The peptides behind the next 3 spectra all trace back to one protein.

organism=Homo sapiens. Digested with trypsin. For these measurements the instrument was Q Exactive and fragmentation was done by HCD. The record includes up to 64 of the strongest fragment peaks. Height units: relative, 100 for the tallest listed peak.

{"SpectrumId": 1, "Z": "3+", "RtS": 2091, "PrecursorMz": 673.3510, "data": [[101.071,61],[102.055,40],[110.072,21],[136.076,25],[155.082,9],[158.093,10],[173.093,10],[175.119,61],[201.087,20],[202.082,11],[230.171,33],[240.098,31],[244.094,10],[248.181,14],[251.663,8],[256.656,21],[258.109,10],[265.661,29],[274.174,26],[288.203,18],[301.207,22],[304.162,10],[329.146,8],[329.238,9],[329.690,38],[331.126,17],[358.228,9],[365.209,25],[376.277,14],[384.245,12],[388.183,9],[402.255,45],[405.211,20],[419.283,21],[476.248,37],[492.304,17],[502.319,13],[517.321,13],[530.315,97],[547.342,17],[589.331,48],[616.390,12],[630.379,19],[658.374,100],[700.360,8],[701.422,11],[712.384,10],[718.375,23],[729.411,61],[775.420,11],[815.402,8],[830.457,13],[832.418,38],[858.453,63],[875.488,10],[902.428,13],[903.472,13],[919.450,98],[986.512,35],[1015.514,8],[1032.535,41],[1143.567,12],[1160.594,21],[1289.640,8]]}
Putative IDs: {"(tmt)-ATQQAEQLSNELATER": 0.99}
Explained peaks: imm(Q) 101.071, imm(E) 102.055, internal AT-H2O 155.082, y1-NH3 158.093, internal AT 173.093, y1 175.119, internal AE 201.087, internal SN 202.082, whole tag 230.171, internal EQ-H2O 240.098, internal NE 244.094, internal EQ 258.109, b1 301.207, y2 304.162, internal QAE 329.146, internal SNE 331.126, b2-H2O 384.245, y3-NH3 388.183, b2 402.255, y3 405.211, y4 476.248, a3 502.319, b3 530.315, y5 589.331, a4 630.379, b4 658.374, y6-H2O 700.360, b5-NH3 712.384, y6 718.375, b5 729.411, a6 830.457, y7 832.418, b6 858.453, y8-NH3 902.428, y8 919.450, b7 986.512, y9-NH3 1015.514, y9 1032.535, y10-NH3 1143.567, y10 1160.594, y11 1289.640

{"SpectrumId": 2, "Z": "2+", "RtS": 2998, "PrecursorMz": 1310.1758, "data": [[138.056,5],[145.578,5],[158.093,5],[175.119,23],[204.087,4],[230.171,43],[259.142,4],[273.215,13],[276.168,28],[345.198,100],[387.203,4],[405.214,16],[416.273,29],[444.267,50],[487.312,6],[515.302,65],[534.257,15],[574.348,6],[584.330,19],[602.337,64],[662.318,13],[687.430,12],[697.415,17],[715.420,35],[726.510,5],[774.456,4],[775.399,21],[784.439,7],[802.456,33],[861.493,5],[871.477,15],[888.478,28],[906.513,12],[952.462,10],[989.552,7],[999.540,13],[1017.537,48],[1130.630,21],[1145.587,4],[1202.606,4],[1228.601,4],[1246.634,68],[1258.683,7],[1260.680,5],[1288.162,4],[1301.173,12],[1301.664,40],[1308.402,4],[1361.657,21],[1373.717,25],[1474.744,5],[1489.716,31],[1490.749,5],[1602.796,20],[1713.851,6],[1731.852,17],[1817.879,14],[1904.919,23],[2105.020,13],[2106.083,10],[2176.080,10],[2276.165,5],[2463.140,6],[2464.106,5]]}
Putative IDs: {"(tmt)-DVASLSSQLQDTQELLQEETR": 0.99}
Explained peaks: y1-NH3 158.093, y1 175.119, whole tag 230.171, y2-NH3 259.142, y2 276.168, b1 345.198, y3-H2O 387.203, y3 405.214, a2 416.273, b2 444.267, a3 487.312, b3 515.302, y4 534.257, b4-H2O 584.330, b4 602.337, y5 662.318, a5 687.430, b5-H2O 697.415, b5 715.420, a6 774.456, y6 775.399, b6-H2O 784.439, b6 802.456, b7-H2O 871.477, y7 888.478, a8 989.552, b8-H2O 999.540, b8 1017.537, b9 1130.630, y9 1145.587, y10-H2O 1228.601, y10 1246.634, b10 1258.683, precursor-H2O^2+ 1301.173, precursor-NH3^2+ 1301.664, y11 1361.657, b11 1373.717, b12 1474.744, y12 1489.716, b13 1602.796, b14-H2O 1713.851, b14 1731.852, y15 1817.879, y16 1904.919, y18 2105.020, y19 2176.080

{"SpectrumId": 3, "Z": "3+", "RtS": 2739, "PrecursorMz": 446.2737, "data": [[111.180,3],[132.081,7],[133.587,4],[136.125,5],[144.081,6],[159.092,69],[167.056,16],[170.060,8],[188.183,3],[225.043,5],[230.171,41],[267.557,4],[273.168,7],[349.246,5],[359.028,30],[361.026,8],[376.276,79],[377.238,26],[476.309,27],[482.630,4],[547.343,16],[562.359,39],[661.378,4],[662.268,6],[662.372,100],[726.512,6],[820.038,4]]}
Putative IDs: {"(tmt)-FVADLWK(tmt)": 0.98}
Explained peaks: imm(W) 159.092, whole tag 230.171, y2-NH3^2+ 273.168, a1 349.246, y1 376.276, b1 377.238, b2 476.309, b3 547.343, y2 562.359, b4 662.372

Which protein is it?
Myosin-11 (MYH11, P35749).